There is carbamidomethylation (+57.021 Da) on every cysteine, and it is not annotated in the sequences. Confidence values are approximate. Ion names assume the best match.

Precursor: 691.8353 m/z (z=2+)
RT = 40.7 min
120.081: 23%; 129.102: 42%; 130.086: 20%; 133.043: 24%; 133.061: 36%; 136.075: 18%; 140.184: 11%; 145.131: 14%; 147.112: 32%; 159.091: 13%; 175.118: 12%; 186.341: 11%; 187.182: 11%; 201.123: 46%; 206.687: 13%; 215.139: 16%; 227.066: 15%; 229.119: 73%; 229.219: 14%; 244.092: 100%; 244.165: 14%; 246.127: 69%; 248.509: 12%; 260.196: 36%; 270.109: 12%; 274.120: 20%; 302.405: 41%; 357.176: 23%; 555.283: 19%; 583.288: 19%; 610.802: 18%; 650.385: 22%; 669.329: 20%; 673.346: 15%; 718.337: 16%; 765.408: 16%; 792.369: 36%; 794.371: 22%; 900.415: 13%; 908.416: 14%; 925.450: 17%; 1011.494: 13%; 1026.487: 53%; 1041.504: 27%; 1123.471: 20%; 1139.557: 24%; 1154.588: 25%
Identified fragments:
y1 +K 147.11
y2 +L 260.20
y5 +KFD 650.39
y6 +N[+0.9840] 765.41
y7 +C 925.45
y8 +T 1026.49
b2 +DQ 244.09
b3 +L 357.18
b9 1123.47
y1-H2O 129.10
y1-NH3 130.09
y7-NH3 908.42
b2-NH3 227.07
immonium F 120.08
immonium C(cam) 133.04
Peptide call: DQLTCN[+0.9840]KFDLK
How sure: almost certain
Formula: C59H95N15O21S; Mass error: +0.9 ppm; Bonds covered: 7 of 10; Taxon: Homo sapiens; Neutral mass: 1381.656 Da

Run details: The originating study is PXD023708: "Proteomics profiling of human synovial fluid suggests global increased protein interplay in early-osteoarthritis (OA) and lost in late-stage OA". Biological source: Homo sapiens. Sample conditions: material: synovial fluid; clinical group: knee osteoarthritis. Digestion was done with trypsin. Mass spectrometer Q Exactive HF-X, fragmentation HCD.